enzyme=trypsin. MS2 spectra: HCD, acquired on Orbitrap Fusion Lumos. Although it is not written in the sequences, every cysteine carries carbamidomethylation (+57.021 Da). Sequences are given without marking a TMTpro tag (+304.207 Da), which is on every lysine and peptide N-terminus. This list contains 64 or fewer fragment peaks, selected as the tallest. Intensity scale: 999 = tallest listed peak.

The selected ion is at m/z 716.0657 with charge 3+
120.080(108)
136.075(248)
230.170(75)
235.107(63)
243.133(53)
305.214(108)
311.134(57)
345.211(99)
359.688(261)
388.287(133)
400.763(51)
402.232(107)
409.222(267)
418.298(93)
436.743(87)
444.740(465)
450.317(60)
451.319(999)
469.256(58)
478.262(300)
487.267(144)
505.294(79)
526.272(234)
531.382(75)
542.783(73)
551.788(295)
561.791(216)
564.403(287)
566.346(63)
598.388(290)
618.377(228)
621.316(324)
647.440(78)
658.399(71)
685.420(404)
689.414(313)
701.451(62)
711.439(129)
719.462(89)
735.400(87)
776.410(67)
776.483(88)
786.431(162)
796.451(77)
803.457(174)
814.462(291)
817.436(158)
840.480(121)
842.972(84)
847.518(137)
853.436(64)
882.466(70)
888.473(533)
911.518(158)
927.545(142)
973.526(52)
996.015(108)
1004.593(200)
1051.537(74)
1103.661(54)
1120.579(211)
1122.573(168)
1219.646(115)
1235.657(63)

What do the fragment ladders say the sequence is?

For precursor m/z 716.0657 and charge 3+: neutral mass 2145.175 Da.

Stepping through the y ions from the C-terminus, beginning from water plus a proton (19.018):
y1 451.319: +432.301 = K(+304.21)
y2 564.403: +113.084 = L/I
y3 711.439: +147.036 = M(+15.99)
y4 840.480: +129.041 = E
y5 911.518: +71.038 = A
Step from the final y ion to the whole peptide (MH+): 1234.66 = an unassigned stretch

Starting from a proton (1.007), the b series reads from the N-terminus:
b 621.316: +620.309 = an unassigned stretch
b 817.436: +196.120 = a gap consistent with P + V
b 888.473: +71.037 = A
b 1051.537: +163.064 = Y
b 1122.573: +71.036 = A
b 1235.657: +113.084 = L/I

Result: [620.309][196.120]AYALAEM(ox)LK, incomplete where a mass is shown. Each L may be isoleucine.

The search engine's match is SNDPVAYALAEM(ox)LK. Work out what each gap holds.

The gap of 620.309 is (tmtpro)-SND, calculated 620.309.
The gap of 196.120 is PV, calculated 196.121.
The peptide's calculated mass is 2145.164 Da.

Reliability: fairly high, 90%
Labelled peaks:
y1 451.319
b6 888.473
b3 621.316
y2 564.403
Y immonium 136.075
b8 1122.573
b5 817.436
y5 911.518
y5-64 847.518
y3 711.439
y4 840.480
whole tag 305.214
y4-64 776.483
y3-64 647.440
b7 1051.537
b9 1235.657
Further peaks fit a co-eluting peptide: AELANSTEVLESFK, 3+, precursor 716.07. Ions: b2 505.294, y2 598.388, b3 618.377, y3 685.420, b4 689.414, b5 803.457, y4 814.462, y5 927.545, b8 1120.579, b9 1219.646